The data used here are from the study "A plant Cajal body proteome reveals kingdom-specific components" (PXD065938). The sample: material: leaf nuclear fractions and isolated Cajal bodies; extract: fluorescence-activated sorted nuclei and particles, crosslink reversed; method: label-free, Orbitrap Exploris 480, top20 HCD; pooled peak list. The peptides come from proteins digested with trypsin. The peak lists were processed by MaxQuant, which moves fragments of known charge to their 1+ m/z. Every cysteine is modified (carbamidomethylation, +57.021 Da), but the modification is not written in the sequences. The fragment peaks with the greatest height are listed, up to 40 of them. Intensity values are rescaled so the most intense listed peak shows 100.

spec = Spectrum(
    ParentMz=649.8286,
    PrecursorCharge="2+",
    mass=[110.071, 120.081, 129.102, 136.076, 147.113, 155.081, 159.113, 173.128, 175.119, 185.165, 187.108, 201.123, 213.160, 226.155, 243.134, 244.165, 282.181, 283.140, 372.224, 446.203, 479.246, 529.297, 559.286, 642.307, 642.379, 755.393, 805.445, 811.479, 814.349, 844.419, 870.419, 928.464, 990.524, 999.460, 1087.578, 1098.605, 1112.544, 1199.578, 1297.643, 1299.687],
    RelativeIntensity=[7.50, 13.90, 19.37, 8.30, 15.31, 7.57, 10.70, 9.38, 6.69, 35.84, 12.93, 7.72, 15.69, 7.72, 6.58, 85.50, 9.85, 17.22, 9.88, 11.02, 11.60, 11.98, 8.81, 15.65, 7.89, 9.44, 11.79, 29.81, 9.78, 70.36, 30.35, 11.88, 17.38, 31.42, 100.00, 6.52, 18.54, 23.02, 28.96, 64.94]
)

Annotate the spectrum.
y9 999.46; y8 870.42; y11 1199.58; y1-H2O 129.10; y10 1112.54; y6 642.31; y1 147.11; b2 187.11; y5 479.25; a2 159.11; b3-H2O 282.18; y7 755.39; immonium Y 136.08

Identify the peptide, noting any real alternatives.
VSLEDLYSGTSK
Confidence: 0.99
Also possible: -

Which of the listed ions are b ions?
b2.

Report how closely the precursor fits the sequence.
Theory gives m/z 649.8274; the error is then +1.9 ppm.

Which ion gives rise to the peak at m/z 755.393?
Ion: y7. m/z: 755.393. Corresponds to the last 7 residues (LYSGTSK), charge 1+.

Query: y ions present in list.
y1, y5, y6, y7, y8, y9, y10 and y11.